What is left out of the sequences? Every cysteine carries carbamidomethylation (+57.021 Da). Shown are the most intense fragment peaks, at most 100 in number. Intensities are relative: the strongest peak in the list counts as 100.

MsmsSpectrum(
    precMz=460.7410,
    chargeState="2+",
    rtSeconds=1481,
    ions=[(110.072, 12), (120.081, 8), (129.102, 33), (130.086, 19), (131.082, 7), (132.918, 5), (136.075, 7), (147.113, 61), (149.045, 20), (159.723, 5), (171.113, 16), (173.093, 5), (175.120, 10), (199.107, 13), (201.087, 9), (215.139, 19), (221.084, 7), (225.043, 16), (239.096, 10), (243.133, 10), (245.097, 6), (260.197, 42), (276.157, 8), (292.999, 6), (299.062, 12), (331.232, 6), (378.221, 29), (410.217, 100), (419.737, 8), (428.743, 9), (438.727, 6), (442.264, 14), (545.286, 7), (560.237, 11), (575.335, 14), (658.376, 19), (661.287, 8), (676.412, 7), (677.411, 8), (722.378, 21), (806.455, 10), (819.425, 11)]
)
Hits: {"TPM[Oxidation]SVEIK": "firm"}
PTMs: oxidation on M3 | Elemental formula: C39H69N9O14S | Mass error: -1.1 ppm | Share of listed intensity explained: 67% | Backbone bonds with an ion: 5 of 7 | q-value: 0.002
Explained peaks: y1-H2O 129.102, y1-NH3 130.086, y1 147.113, a2 171.113, b2 199.107, int(EI-CO) 215.139, int(EI) 243.133, int(PM[Oxidation]) 245.097, y2 260.197, y7-CH4SO²⁺ 378.221, y7²⁺ 410.217, p-CH4SO²⁺ 428.743, int(PM[Oxidation]SVE) 560.237, y5 575.335, y6-CH4SO 658.376, b6 661.287, y6 722.378, y7 819.425

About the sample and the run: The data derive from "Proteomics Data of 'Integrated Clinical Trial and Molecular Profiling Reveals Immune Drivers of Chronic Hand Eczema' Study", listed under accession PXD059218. The sample was taken from Homo sapiens. This study profiled chronic hand eczema patients and ran a placebo-controlled trial of dupilumab over 16 weeks. Shotgun proteomics was done on lesional skin biopsies at baseline and week 16, and on serum from patients and healthy donors. Sample details: material: skin. The proteins were cleaved with trypsin. Mass spectrometer: Orbitrap Exploris 480. Fragmentation method: HCD.